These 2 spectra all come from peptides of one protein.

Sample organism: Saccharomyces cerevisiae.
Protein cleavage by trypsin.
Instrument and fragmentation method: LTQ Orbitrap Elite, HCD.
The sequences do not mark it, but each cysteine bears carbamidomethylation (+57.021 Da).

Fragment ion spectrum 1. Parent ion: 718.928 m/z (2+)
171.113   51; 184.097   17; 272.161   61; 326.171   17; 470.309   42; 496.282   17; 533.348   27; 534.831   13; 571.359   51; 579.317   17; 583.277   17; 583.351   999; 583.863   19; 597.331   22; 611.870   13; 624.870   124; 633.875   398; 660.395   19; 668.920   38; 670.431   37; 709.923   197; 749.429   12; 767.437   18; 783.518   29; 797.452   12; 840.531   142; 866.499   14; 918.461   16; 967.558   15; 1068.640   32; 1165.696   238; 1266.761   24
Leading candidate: VATPK[+100.0160]GLVTPVVR
Probability correct: 0.90
Peak annotations:
m/z 470.309: y4
m/z 571.359: y5
m/z 670.431: y6
m/z 783.518: y7
m/z 840.531: y8
m/z 1068.640: y9
m/z 534.831: y9^2
m/z 1165.696: y10
m/z 583.351: y10^2
m/z 1266.761: y11
m/z 633.875: y11^2
m/z 171.113: b2
m/z 272.161: b3
m/z 597.331: b5
m/z 767.437: b7
m/z 866.499: b8
m/z 967.558: b9
m/z 624.870: y11-H2O^2
m/z 660.395: y12-H2O^2
m/z 579.317: b5-H2O
m/z 749.429: b7-H2O
m/z 709.923: precursor-H2O^2
m/z 326.171: PK[+100.0160] internal

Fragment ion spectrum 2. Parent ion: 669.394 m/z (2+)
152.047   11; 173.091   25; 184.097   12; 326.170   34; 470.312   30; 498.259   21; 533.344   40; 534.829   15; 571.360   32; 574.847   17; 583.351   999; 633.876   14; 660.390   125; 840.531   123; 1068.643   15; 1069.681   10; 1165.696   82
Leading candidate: ATPK[+100.0160]GLVTPVVR
Probability correct: 0.90
Peak annotations:
m/z 470.312: y4
m/z 571.360: y5
m/z 840.531: y8
m/z 1068.643: y9
m/z 534.829: y9^2
m/z 1165.696: y10
m/z 583.351: y10^2
m/z 633.876: y11^2
m/z 173.091: b2
m/z 498.259: b4
m/z 574.847: y10-NH3^2
m/z 326.170: b6-NH3^2
m/z 660.390: precursor-H2O^2

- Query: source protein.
  Dihydrolipoyllysine-residue succinyltransferase component of 2-oxoglutarate dehydrogenase complex, mitochondrial (KGD2, P19262).

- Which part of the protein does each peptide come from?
  VATPKGLVTPVVR (332-344), ATPKGLVTPVVR (333-344).

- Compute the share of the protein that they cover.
  13 of 463 residues; coverage 3%.